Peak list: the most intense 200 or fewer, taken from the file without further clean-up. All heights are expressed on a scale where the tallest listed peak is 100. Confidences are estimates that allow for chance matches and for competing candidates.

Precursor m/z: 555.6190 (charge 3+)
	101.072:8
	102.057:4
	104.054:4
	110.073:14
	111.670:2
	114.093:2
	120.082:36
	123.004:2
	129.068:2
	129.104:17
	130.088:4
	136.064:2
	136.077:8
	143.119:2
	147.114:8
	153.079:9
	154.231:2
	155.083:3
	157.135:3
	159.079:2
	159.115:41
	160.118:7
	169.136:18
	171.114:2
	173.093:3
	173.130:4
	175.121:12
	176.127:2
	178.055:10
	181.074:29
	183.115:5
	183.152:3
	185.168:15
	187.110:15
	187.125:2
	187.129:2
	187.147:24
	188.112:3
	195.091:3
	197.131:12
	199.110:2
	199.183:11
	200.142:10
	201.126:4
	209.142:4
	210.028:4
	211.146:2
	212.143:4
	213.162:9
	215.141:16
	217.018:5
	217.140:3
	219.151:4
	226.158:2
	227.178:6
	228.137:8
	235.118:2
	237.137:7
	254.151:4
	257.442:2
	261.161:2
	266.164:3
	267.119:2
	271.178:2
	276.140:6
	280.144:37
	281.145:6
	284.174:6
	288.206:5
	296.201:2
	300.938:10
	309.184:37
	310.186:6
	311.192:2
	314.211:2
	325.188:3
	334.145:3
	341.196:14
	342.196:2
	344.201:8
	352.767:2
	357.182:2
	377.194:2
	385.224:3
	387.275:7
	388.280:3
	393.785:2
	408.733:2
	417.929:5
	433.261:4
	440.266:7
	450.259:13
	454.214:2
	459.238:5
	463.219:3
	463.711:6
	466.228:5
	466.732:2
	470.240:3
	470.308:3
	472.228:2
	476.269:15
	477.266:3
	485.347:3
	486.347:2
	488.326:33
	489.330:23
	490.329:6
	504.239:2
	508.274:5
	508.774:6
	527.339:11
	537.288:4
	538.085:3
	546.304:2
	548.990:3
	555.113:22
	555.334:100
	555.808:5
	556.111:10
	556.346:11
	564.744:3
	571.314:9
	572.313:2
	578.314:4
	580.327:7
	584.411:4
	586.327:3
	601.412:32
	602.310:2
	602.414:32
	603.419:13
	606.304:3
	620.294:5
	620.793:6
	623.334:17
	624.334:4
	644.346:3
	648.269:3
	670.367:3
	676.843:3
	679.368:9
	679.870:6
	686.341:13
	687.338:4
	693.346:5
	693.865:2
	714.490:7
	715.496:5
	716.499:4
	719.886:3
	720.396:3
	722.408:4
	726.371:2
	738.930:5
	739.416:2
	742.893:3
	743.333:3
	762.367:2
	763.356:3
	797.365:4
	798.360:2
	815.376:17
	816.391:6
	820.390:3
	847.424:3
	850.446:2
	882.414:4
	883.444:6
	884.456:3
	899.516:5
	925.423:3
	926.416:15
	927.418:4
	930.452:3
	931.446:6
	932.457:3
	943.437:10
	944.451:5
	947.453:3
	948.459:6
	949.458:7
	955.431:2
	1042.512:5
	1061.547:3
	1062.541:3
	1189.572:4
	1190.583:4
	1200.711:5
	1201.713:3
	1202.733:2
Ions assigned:
- y1, 147.114
- y2, 284.174
- y3, 341.196
- y4, 440.266
- y5, 571.314
- y6, 686.341
- y7, 815.376
- y8, 943.437
- y8++, 472.228
- y9, 1042.512
- y10, 1189.572
- y12++, 693.346
- y13++, 742.893
- b1, 181.074
- b2, 280.144
- b3, 377.194
- b4, 476.269
- b5, 623.334
- b6, 722.408
- y1-H2O, 129.104
- y1-NH3, 130.088
- y2-H2O, 266.164
- y7-H2O, 797.365
- y8-H2O, 925.423
- y8-NH3, 926.416
- y8-H2O++, 463.219
- y8-NH3++, 463.711
- a1, 153.079
- internal VPV, 296.201
- internal PVF, 344.201
- internal VQE, 357.182
- Q immonium, 101.072
- E immonium, 102.057
- M immonium, 104.054
- H immonium, 110.073
- F immonium, 120.082
- b2 iso1, 281.145
- y3 iso1, 342.196
- y5 iso1, 572.313
- b5 iso1, 624.334
- y6 iso1, 687.338
- y8-NH3 iso1, 927.418
- y10 iso1, 1190.583
ID: [Carbamyl]-HVPVFVQEDMVGHK
Chance of being right: 0.90
Formula: C74H113N21O21S
Precursor error: +12.7 ppm
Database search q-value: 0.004
Protein's organism: Leuconostoc gelidum
Measured neutral mass: 1663.835 Da
Residues whose order the peaks leave open: none

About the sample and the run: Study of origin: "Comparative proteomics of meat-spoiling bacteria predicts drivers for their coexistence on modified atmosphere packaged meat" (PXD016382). Experimental condition: material: bacterial cells; medium: meat simulation medium; time: exponential growth phase. Proteolysis was carried out with trypsin. These are HCD spectra acquired on Q Exactive HF-X.